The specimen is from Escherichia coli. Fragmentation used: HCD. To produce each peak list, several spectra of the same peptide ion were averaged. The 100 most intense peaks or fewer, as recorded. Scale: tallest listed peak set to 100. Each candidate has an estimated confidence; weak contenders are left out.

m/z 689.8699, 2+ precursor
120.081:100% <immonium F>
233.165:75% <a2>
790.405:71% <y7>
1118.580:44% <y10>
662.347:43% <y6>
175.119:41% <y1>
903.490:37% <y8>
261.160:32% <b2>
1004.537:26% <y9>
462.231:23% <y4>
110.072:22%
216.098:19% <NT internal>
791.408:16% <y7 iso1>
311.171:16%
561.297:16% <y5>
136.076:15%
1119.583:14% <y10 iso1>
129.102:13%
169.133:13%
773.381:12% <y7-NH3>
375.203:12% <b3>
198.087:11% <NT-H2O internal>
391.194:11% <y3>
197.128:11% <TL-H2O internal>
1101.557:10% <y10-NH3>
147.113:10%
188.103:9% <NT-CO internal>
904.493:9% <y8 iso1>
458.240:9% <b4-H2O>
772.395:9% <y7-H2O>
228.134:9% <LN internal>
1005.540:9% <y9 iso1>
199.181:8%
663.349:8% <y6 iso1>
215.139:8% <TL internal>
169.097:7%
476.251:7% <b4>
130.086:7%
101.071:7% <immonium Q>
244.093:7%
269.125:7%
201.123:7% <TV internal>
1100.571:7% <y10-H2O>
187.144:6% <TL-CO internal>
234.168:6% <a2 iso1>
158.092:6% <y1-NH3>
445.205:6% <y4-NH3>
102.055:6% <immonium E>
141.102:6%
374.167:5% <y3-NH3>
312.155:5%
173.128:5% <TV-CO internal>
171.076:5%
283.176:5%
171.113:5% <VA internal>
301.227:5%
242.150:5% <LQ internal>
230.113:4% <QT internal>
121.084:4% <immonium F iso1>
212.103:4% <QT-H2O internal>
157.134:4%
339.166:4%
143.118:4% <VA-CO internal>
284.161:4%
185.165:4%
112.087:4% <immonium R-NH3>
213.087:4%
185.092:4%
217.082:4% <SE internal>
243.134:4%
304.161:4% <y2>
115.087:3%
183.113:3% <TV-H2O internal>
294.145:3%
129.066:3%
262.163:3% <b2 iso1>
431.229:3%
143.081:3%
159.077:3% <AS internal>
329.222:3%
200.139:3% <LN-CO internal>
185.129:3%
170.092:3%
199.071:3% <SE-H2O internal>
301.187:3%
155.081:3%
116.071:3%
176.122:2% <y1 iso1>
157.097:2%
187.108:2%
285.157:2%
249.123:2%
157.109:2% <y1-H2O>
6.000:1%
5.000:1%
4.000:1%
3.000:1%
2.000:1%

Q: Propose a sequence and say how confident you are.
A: FLNTLQTVASER, probability 0.99

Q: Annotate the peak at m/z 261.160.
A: The peak at m/z 261.160 comes from b2, that is, the first 2 residues (FL), charge 1+.

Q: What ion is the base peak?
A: It is immonium F at m/z 120.081: the immonium ion of phenylalanine.

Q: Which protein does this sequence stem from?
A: Uracil-DNA glycosylase (ung, P12295), residues 20 to 31.